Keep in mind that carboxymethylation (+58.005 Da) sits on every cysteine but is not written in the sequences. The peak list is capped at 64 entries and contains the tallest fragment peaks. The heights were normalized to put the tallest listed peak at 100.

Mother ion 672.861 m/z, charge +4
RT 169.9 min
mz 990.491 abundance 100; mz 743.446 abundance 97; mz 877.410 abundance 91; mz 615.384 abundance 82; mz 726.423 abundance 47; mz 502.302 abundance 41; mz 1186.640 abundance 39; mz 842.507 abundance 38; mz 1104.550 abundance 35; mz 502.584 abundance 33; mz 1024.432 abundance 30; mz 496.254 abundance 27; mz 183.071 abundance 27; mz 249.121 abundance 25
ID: SDRLEFELLSQAIEGSAVQLNLGAK [very likely, 90%]
Modifications: none | Calculated monoisotopic mass: 2687.4130 Da | Share of listed intensity explained: 75% | Precursor neutral mass: 2687.415 Da | Residues whose order the peaks leave open: S1-E7, L9-I13, E14-A17, N21-K25
Fragment matches:
y5 502.302
y6 615.384
y7-NH3 726.423
y7 743.446
y8 842.507
b7 877.410
b8 990.491
y12 1186.640

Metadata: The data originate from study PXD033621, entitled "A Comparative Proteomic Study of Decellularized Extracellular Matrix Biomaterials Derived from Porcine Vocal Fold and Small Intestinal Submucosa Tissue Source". Taxonomy: Sus scrofa. Sample details: material: vocal fold; treatment: decellularized. The sample was digested using trypsin. Mass spectrometer: Orbitrap Fusion.